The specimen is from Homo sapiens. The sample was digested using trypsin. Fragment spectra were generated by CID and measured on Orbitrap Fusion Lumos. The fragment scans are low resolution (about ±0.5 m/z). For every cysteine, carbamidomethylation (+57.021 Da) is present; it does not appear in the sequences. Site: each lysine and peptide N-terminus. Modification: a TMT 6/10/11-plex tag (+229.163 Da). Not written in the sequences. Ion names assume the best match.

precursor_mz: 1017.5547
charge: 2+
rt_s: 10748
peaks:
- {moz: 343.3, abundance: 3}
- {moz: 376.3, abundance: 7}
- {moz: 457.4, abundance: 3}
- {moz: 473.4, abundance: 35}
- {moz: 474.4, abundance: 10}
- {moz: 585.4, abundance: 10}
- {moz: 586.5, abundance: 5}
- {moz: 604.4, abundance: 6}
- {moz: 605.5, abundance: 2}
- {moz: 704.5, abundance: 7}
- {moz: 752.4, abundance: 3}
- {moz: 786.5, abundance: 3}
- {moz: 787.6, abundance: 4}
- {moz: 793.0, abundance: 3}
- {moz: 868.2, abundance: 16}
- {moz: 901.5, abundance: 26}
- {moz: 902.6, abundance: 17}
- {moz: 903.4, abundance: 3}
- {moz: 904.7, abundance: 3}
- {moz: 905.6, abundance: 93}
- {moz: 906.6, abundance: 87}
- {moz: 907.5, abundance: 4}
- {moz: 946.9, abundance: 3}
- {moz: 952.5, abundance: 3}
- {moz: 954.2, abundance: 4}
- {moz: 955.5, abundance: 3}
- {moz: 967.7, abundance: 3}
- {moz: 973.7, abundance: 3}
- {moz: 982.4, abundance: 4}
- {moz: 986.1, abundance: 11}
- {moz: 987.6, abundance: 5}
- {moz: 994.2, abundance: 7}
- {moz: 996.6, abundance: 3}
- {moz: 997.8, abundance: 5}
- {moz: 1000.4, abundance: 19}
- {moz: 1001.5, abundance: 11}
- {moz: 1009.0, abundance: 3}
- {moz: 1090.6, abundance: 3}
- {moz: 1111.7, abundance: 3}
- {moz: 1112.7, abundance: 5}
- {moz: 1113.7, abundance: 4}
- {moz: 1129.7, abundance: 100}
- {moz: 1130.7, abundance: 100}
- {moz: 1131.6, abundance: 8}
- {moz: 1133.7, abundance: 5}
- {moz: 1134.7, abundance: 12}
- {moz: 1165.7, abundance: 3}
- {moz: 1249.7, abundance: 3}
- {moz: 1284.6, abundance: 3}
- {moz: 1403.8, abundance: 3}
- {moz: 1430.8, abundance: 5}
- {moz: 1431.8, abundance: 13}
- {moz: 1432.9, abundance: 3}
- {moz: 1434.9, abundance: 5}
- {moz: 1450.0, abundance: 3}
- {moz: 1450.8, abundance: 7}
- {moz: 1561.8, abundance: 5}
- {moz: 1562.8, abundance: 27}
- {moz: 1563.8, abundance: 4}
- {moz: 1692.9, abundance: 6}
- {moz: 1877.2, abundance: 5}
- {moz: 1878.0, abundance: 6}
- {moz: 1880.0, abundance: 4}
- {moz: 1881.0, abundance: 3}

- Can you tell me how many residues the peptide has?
  Length: 14 residues.

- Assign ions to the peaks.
  343.3 = b1 | 376.3 = y1 | 473.4 = y2 | 474.4 = y2 isotope | 585.4 = b3 | 604.4 = y3 | 605.5 = y3 isotope | 786.5 = b5 | 901.5 = b6 | 902.6 = b6 isotope | 905.6 = y6 | 996.6 = b7-H2O | 1111.7 = b8-H2O | 1112.7 = b8-NH3 | 1129.7 = b8 | 1133.7 = y8 | 1430.8 = b11 | 1431.8 = y11-H2O

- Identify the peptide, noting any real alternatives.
  LLESNDLDPGFMPK
Estimated confidence: 99%

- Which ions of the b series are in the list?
  b1, b3, b5, b6, b8 and b11.